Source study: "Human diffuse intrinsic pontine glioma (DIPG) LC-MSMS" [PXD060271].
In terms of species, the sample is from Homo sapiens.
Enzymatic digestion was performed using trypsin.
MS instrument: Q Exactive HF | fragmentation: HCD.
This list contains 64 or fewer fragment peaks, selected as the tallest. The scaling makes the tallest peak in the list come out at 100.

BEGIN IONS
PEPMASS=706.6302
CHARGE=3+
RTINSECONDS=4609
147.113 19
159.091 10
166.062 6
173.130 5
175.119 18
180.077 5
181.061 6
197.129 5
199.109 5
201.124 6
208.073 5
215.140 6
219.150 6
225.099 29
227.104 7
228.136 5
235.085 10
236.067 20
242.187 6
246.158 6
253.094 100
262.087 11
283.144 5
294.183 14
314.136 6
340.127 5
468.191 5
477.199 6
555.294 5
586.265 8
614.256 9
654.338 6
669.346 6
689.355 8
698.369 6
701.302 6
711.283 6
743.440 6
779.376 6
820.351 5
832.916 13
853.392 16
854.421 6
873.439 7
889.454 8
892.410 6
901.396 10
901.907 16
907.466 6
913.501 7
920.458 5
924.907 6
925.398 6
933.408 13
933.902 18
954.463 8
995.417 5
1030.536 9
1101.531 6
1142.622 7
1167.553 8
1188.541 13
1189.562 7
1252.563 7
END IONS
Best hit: DHPESYHSFM(ox)W(ox)NNFFK
Confidence in the match: 70%
What each peak is:
- 147.11: y1
- 159.09: W immonium
- 225.10: a2
- 235.09: b2-H2O
- 253.09: b2
- 294.18: y2
- 314.14: int PES
- 468.19: b8-H2O++
- 477.20: b8++
- 555.29: y4
- 614.26: int PESYH
- 669.35: y5
- 711.28: b6-H2O
- 820.35: y12++
- 924.91: y14-NH3++
- 933.41: y14++
- 933.90: y14++ iso1
- 1252.56: y9